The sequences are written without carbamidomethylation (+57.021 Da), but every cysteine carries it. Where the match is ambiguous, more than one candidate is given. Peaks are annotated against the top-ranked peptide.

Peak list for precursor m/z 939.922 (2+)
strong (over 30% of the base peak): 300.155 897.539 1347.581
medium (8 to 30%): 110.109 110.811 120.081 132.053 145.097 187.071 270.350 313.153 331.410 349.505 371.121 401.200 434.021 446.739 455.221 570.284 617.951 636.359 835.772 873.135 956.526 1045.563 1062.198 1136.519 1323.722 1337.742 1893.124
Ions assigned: 313.153: y2 +FF | 1347.581: y10 | 401.200: b4 | 145.097: a2 | 120.081: F immonium
Proposed sequence: ATLDMPDEEFRFNFF
ID confidence: weak, 60%
Not ruled out: none of these, weak, 40%
Measured neutral mass: 1877.829 Da

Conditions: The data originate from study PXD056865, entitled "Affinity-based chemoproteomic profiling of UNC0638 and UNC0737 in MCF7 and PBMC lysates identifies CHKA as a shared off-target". The specimen is from Homo sapiens. Protease: trypsin. MS used: Q Exactive. Fragment peaks have been charge-reduced to 1+ wherever their charge could be determined.